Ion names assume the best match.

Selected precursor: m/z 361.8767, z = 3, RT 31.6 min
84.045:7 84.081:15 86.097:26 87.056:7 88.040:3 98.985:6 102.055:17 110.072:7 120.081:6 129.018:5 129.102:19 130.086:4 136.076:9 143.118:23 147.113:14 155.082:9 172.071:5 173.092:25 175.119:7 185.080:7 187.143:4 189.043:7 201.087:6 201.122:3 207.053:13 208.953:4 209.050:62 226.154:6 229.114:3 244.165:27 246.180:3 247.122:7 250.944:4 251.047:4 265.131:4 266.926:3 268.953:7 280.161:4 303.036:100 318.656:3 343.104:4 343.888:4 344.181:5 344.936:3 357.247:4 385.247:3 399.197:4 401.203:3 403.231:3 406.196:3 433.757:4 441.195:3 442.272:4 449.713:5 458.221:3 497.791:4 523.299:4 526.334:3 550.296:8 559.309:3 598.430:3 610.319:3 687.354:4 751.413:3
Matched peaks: 147.113 -> y1 +K, 244.165 -> y2 +P, 357.247 -> y3 +I, 598.430 -> y5 +IK, 385.247 -> y7++ +GN, 442.272 -> y8++ +N, 201.087 -> b2 +AE, 129.102 -> y1-H2O, 130.086 -> y1-NH3, 226.154 -> y2-H2O, 433.757 -> y8-NH3++, 497.791 -> y9-H2O++, 173.092 -> a2, 399.197 -> int. NGNI, 84.045 -> immonium E-H2O, 84.081 -> immonium K-NH3, 86.097 -> immonium L/I, 87.056 -> immonium N, 102.055 -> immonium E
Candidates:
1. AENGNIKIPK (prob. 99%)
PTMs: none; Bonds covered: 6 of 9; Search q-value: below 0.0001; Organism: Bacillus atrophaeus

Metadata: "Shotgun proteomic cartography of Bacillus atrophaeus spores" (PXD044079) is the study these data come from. Species sampled: Bacillus atrophaeus ATCC 9372. Experimental condition: strain: ATCC 9372; material: spores; extract: SDS-PAGE single band, trypsin digest. The enzyme used for digestion was trypsin. The measurements were made on Q Exactive HF.